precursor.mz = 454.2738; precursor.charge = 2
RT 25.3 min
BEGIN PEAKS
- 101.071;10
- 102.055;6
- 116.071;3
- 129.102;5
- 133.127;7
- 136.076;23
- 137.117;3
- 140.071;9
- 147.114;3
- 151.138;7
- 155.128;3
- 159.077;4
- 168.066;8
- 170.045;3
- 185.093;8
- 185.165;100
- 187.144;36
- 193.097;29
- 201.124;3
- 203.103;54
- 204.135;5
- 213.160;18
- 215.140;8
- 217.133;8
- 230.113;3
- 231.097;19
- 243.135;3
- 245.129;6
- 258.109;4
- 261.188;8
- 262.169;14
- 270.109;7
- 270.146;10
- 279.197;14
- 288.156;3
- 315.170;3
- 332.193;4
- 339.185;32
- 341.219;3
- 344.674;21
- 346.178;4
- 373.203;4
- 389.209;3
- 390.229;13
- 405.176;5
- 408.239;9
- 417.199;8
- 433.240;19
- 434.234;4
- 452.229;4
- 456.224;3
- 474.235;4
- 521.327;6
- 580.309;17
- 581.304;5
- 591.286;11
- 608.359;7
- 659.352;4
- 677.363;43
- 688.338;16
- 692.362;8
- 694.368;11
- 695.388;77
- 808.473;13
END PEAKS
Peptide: VISSIEQK(+4)
Estimated confidence: 75%
Lower-ranked matches: VLSSIEQK(+4) - 20%
Neutral mass: 906.533 Da
Interpreted peaks (best match):
  101.071 immonium Q
  102.055 immonium E
  133.127 y1-H2O
  151.138 y1
  185.165 a2
  213.160 b2
  261.188 y2-H2O
  262.169 y2-NH3
  270.146 internal ISS-H2O
  279.197 y2
  288.156 internal ISS
  390.229 y3-H2O
  408.239 y3
  417.199 internal SSIE
  521.327 y4
  608.359 y5
  695.388 y6
  808.473 y7

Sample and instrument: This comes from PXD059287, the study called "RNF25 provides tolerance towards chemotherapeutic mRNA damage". The analysed material came from Homo sapiens. Experimental condition: strain: HAP1; material: cells; dose: 5 µM; time: 4 hours; extract: diGly (ubiquitin remnant) peptide enrichment. Proteolysis: trypsin. Peptides were fragmented with HCD and the spectra were recorded on Q Exactive Plus.